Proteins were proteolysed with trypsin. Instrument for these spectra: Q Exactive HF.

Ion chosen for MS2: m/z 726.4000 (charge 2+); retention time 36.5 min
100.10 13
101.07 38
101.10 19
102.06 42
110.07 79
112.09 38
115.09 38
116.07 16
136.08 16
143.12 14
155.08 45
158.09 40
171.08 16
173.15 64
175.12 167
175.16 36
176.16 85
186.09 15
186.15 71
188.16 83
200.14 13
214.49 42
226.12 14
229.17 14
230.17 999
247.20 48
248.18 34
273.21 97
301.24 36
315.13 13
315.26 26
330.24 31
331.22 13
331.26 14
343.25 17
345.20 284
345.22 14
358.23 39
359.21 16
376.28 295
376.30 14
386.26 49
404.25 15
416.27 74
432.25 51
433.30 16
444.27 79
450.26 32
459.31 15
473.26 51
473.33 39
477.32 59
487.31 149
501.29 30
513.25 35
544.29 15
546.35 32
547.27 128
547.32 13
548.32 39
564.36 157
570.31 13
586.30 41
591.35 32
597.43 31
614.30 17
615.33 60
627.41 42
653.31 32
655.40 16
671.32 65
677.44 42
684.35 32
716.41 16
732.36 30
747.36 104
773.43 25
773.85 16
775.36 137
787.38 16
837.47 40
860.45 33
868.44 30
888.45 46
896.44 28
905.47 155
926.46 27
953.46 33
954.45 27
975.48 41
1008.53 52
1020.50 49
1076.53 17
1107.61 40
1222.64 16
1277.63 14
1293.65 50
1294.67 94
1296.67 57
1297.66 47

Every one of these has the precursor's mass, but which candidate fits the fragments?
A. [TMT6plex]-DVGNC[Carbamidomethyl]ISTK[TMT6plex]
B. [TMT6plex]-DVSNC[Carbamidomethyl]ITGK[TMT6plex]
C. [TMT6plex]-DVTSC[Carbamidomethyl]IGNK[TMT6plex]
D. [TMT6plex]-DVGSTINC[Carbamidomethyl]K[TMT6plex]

Selected: A, [TMT6plex]-DVGNC[Carbamidomethyl]ISTK[TMT6plex]. Matching b and y ions: 15 for A, 7 for B, 7 for C and 7 for D.

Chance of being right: 99%
Fragment annotation: 230.17 = tag ion; 345.20 = b(1); 376.28 = y(1); 416.27 = a(2); 444.27 = b(2); 459.31 = y(2)-H2O; 477.32 = y(2); 501.29 = b(3); 546.35 = y(3)-H2O; 564.36 = y(3); 615.33 = b(4); 677.44 = y(4); 747.36 = a(5); 775.36 = b(5); 837.47 = y(5); 860.45 = a(6); 888.45 = b(6); 975.48 = b(7); 1008.53 = y(7); 1076.53 = b(8); 1107.61 = y(8)